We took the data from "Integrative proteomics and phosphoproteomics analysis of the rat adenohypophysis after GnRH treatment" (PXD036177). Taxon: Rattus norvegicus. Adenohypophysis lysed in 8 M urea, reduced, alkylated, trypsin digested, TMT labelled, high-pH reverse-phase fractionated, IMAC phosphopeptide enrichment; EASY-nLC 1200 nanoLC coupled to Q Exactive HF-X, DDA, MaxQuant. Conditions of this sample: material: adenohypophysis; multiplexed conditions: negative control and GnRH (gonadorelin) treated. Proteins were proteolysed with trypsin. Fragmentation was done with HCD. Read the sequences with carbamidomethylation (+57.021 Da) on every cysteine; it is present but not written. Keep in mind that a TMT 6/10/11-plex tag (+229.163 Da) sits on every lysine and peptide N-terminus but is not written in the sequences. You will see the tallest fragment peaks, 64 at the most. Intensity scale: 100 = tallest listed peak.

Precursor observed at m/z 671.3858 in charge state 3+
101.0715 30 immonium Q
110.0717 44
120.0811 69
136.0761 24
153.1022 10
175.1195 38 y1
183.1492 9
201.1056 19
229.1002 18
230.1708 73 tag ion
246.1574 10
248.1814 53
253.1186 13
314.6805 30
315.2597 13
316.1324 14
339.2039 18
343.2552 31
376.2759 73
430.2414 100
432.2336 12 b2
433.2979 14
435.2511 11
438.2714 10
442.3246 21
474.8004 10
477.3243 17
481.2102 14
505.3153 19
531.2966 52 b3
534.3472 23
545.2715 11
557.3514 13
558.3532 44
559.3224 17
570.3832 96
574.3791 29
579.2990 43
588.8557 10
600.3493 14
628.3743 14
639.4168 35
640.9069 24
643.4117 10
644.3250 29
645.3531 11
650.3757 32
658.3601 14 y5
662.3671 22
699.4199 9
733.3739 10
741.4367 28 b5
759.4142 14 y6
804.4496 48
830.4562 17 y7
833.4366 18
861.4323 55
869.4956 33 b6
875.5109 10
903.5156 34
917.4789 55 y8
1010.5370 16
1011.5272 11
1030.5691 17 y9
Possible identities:
1) SDVPIQLLSATNQIQR, 0.99
Mods: only the fixed ones
Molecular formula: C84[13C]4H151N24[15N]O28
Theoretical neutral mass: 2011.1265 Da
Precursor mass error: +4.5 ppm
Share of listed intensity explained: 22%
Cleavages seen: 10 of 15
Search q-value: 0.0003
Observed mass: 2011.136 Da